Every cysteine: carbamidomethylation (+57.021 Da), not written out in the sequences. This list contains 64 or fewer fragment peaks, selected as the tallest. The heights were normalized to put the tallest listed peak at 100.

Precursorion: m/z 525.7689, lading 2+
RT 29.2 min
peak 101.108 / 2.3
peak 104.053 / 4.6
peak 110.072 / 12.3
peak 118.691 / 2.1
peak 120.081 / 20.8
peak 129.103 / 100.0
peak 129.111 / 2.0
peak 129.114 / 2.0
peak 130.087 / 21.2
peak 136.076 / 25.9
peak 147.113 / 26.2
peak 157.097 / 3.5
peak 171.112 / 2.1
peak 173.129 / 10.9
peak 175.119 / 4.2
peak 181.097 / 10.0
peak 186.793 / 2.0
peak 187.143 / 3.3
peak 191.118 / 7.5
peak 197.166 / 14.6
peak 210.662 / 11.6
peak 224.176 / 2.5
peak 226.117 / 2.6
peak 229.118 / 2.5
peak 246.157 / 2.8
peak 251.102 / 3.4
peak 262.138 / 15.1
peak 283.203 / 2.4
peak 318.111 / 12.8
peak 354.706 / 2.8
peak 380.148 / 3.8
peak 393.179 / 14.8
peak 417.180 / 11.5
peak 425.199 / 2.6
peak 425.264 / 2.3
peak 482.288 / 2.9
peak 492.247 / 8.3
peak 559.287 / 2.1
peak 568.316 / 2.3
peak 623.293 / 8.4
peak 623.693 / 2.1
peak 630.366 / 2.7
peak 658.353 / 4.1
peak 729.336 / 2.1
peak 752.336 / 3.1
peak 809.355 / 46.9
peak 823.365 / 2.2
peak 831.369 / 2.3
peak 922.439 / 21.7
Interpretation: KIGEMVMDK (almost certain)
Modifications: none
Calculated monoisotopic mass: 1049.5249 Da
Precursor error: -1.6 ppm
Intensity explained: 64%
Cleavages seen: 8 of 8
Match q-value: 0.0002
Organism: Clostridioides difficile
Order not fixed by the main ion series: none
Ions assigned: 101.108 [a1]; 104.053 [imm M]; 129.103 [y1-H2O]; 130.087 [y1-NH3]; 147.113 [y1]; 224.176 [b2-H2O]; 262.138 [y2]; 318.111 [GEM internal]; 393.179 [y3]; 417.180 [GEMV internal]; 492.247 [y4]; 559.287 [b5]; 623.293 [y5]; 630.366 [a6]; 658.353 [b6]; 752.336 [y6]; 809.355 [y7]; 922.439 [y8]

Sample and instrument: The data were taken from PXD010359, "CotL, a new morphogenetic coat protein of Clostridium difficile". The sample analysed here came from Clostridioides difficile 630. Sample conditions: strain: 630; material: spores; extract: total spore proteins, urea 8 M. Peptides were generated by digestion with trypsin. The mass spectrometer used was Q Exactive HF, with HCD as the fragmentation method.